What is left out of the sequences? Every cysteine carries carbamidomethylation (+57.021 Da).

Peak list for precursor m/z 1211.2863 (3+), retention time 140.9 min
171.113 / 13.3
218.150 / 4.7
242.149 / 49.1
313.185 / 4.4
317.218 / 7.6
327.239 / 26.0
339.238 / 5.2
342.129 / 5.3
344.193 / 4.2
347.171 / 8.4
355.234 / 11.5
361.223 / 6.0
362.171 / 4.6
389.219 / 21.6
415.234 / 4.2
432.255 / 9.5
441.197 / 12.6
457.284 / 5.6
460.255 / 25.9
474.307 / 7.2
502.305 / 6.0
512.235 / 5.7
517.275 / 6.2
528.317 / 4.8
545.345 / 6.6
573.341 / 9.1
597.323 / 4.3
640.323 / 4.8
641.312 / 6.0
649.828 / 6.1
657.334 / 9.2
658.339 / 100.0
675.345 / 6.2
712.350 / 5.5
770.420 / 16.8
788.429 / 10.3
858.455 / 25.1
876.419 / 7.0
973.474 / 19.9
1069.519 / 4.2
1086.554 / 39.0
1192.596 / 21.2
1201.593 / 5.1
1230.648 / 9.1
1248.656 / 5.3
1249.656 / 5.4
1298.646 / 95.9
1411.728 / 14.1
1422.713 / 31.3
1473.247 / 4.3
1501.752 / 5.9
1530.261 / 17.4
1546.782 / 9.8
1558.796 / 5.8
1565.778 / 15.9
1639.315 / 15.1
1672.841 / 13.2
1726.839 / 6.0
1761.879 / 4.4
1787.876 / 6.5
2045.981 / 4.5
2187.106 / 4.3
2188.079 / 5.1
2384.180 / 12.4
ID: IGAIFAGGTPYTVPLKEEN[Deamidated]NFLPDLDSIPEDVAK
Chance of being right: 0.85
Next best: IGAIFAGGTPYTVPLKEENN[Deamidated]FLPDLDSIPEDVAK, probability 0.10
The site of the modification is ambiguous.
Modifications: deamidation on N19 | Theoretical neutral mass: 3630.8345 Da | Explained intensity: 79% | Bond coverage: 20 of 33 | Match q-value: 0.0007 | Species: Aquifex aeolicus | Measured neutral mass: 3630.837 Da
Peak labels (first sequence): 218.150 -> y2, 317.218 -> y3, 658.339 -> y6, 858.455 -> y8, 973.474 -> y9, 1201.593 -> y11, 1298.646 -> y12, 649.828 -> y12^2+, 1411.728 -> y13, 1558.796 -> y14, 1672.841 -> y15, 1787.876 -> y16, 2384.180 -> y21, 1192.596 -> y21^2+, 1422.713 -> y25^2+, 1473.247 -> y26^2+, 1501.752 -> y27^2+, 1530.261 -> y28^2+, 1565.778 -> y29^2+, 1639.315 -> y30^2+, 171.113 -> b2, 242.149 -> b3, 355.234 -> b4, 502.305 -> b5, 573.341 -> b6, 788.429 -> b9, 1248.656 -> b13, 640.323 -> y6-H2O, 641.312 -> y6-NH3, 770.420 -> b9-H2O, 1230.648 -> b13-H2O, 327.239 -> a4, 474.307 -> a5, 545.345 -> a6, 339.238 -> int. PLK, 342.129 -> int. PED, 362.171 -> int. TPY, 389.219 -> int. GAIF, 441.197 -> int. PDLD, 512.235 -> int. PEDVA, 597.323 -> int. PLKEE, 712.350 -> int. PLKEEN[Deamidated], 1249.656 -> b13 iso1

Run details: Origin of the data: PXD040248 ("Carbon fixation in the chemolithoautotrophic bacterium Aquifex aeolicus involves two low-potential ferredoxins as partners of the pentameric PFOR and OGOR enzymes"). The sample under study is from Aquifex aeolicus. The sample: strain: VF5; material: cells; medium: SME mineral medium with H2/CO2 and thiosulfate; time: late exponential phase; extract: soluble fraction. The protease here was trypsin. The peptide ions were fragmented by HCD; the mass spectrometer was Q Exactive.